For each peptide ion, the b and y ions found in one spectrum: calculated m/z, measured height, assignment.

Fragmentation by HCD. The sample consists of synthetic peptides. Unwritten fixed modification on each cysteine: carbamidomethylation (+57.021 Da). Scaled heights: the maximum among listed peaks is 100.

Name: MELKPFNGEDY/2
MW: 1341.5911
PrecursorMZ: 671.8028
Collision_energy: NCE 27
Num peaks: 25
182.081 43 y1
261.090 100 b2
297.108 81 y2
374.174 31 b3
426.151 2 y3
430.720 1 b7++
459.231 3 b8++
483.172 4 y4
502.269 8 b4
523.752 7 b9++
541.761 3 y9++
581.266 31 b10++
597.215 6 y5
599.322 2 b5
606.283 1 y10++
744.284 1 y6
746.391 12 b6
841.336 49 y7
860.433 14 b7
917.455 8 b8
969.431 29 y8
1046.498 44 b9
1082.515 49 y9
1161.525 37 b10
1211.558 16 y10

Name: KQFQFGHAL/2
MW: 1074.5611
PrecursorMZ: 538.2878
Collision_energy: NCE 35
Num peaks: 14
132.102 21 y1
203.139 18 y2
257.161 21 b2
340.198 52 y3
397.219 36 y4
404.229 6 b3
437.222 100 b7++
472.741 18 b8++
532.288 6 b4
544.288 52 y5
679.356 9 b5
736.378 67 b6
873.437 21 b7
947.473 21 y8

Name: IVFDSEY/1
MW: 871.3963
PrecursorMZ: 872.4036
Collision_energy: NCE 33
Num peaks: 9
182.081 14 y1
213.160 100 b2
311.124 5 y2
360.228 7 b3
398.156 6 y3
475.255 10 b4
513.183 1 y4
562.287 4 b5
660.251 2 y5

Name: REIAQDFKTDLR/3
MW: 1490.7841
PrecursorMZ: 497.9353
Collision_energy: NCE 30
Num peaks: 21
175.119 10 y1
235.640 2 b4++
286.151 2 b2
288.203 100 y2
299.669 3 b5++
316.690 9 y5++
357.182 2 b6++
390.224 35 y6++
399.235 9 b3
403.230 6 y3
447.738 3 y7++
470.272 17 b4
504.278 46 y4
545.288 4 b9++
598.331 8 b5
602.801 37 b10++
632.373 18 y5
713.358 61 b6
779.441 4 y6
860.426 13 b7
894.468 4 y7

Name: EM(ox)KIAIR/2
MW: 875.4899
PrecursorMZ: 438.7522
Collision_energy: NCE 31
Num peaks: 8
175.119 31 y1
277.085 3 b2
288.203 13 y2
300.713 13 y5++
359.240 100 y3
374.231 14 y6++
472.324 89 y4
600.419 73 y5

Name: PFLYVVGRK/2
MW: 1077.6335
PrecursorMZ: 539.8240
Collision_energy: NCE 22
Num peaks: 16
147.113 15 y1
245.128 88 b2
358.213 77 b3
360.235 23 y3
417.763 23 y7++
459.304 41 y4
466.771 19 b8++
491.298 27 y8++
521.276 37 b4
558.372 60 y5
620.344 26 b5
719.413 10 b6
721.436 100 y6
834.520 95 y7
932.535 10 b8
981.588 12 y8

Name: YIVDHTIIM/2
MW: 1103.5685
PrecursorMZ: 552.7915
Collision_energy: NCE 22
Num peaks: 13
150.058 69 y1
263.142 48 y2
277.155 23 b2
365.182 2 b6++
376.223 2 b3
421.724 17 b7++
478.266 21 b8++
628.309 2 b5
729.357 15 b6
828.428 48 y7
842.441 100 b7
941.512 3 y8
955.525 88 b8